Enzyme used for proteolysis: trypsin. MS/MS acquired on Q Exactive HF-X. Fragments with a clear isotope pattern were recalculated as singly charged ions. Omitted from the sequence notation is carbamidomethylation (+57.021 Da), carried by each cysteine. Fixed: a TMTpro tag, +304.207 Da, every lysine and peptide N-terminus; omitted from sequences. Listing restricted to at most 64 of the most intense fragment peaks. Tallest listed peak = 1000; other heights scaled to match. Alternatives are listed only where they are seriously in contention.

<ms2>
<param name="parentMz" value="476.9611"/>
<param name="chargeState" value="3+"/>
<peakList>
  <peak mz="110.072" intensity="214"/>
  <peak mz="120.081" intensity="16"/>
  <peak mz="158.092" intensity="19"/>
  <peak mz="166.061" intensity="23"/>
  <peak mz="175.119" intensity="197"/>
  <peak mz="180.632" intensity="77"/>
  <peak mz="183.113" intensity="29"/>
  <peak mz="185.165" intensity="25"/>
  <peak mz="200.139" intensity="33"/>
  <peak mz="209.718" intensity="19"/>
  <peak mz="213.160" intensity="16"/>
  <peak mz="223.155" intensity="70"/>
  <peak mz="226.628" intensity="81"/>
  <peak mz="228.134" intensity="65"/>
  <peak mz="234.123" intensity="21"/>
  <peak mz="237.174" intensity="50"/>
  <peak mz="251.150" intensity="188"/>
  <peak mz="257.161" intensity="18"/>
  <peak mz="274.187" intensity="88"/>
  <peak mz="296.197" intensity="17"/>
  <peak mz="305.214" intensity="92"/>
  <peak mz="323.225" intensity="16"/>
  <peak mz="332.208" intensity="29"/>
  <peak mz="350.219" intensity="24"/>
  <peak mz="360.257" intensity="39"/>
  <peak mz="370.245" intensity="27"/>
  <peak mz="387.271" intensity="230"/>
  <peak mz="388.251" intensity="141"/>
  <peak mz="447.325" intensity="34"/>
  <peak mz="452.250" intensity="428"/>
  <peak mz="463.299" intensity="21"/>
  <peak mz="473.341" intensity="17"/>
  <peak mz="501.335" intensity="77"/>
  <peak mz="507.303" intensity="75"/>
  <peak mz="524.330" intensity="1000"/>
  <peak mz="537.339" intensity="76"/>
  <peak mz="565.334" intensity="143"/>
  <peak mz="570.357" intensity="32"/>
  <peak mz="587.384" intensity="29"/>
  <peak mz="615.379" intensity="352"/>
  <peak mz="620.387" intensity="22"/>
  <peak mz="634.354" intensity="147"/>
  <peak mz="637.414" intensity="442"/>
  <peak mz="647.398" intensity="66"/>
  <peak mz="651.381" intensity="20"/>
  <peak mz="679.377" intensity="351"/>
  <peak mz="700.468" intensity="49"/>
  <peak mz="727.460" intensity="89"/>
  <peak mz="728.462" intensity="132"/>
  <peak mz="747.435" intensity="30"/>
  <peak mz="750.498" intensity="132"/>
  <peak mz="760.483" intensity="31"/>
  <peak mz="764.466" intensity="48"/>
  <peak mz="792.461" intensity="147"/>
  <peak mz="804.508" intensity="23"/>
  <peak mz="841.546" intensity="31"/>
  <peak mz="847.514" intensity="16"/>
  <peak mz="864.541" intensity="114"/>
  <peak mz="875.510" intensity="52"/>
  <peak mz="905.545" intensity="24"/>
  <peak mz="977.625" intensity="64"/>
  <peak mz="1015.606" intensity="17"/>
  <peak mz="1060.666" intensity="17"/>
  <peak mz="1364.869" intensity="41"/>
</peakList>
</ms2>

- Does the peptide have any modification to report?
  Yes. To be listed: oxidation on M1.

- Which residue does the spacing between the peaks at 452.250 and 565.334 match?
  Taking the difference yields 113.084, in agreement with leucine or isoleucine (L/I), residue mass 113.084.

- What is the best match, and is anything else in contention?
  {"M[Oxidation]INIIHLVR": "very high"}

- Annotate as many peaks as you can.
  imm(H) 110.072
y1-NH3 158.092
y1 175.119
LV-CO internal 185.165
IN-CO internal 200.139
LV internal 213.160
IH-CO internal 223.155
IN internal 228.134
IH internal 251.150
y2-NH3 257.161
y2 274.187
cleaved tag 305.214
HLV internal 350.219
y3-NH3 370.245
y3 387.271
b1 452.250
IHLV internal 463.299
b2-CH4SO 501.335
y4-NH3 507.303
y4 524.330
a2 537.339
b2 565.334
b3-CH4SO 615.379
y5-NH3 620.387
y5 637.414
a3 651.381
b3 679.377
b4-CH4SO 728.462
y6 750.498
a4 764.466
b4 792.461
b5-CH4SO 841.546
y7-NH3 847.514
y7 864.541
b5 905.545
y8 977.625

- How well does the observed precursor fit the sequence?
  Taking 476.9609 as the calculated m/z, the error equals +0.5 ppm.

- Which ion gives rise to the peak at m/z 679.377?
  That peak, m/z 679.377, is b3: the first 3 residues (MIN), charge 1+.